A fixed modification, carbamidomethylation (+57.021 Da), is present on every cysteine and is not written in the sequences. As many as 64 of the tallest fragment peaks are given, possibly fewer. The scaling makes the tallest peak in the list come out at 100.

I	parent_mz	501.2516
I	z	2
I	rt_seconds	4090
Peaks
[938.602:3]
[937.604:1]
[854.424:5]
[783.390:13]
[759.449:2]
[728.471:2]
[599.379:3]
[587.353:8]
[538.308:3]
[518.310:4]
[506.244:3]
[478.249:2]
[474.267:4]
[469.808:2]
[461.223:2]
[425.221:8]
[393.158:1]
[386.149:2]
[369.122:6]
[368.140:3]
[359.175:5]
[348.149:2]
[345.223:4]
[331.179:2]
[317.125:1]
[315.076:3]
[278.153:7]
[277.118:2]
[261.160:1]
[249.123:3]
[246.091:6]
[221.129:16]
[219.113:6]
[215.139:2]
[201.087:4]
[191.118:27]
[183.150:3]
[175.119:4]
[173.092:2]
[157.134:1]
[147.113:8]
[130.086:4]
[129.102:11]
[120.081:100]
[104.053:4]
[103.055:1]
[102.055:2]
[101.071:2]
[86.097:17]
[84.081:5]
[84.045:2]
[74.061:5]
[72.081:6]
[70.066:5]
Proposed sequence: FAGGMLFMK [almost certain]
Modified residues: none
Molecular formula: C47H72N10O10S2
Monoisotopic mass: 1000.4874 Da
Mass error: +1.2 ppm
Share of listed intensity explained: 65%
Backbone bonds with an ion: 6 of 8
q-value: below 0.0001
Source protein: SAM-dependent MTase RsmB/NOP-type domain-containing protein (DPMN_169396, A0A9D4IC68)
Protein positions: 585-593
Observed mass: 1000.489 Da
Order not shown by the fragments: G3-M5
Annotation:
120.081  immonium F
191.118  a(2)
86.097  immonium L/I
783.390  y(7)
129.102  y(1)-H2O
425.221  y(3)
147.113  y(1)
278.153  y(2)
219.113  b(2)
246.091  internal GGM
854.424  y(8)
84.081  immonium K-NH3
359.175  internal GGML
104.053  immonium M
130.086  y(1)-NH3
538.308  y(4)
261.160  internal LF

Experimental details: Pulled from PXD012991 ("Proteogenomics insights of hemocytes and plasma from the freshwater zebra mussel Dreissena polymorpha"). The sample originates from Dreissena polymorpha. Enzyme used for proteolysis: trypsin. MS used: Q Exactive.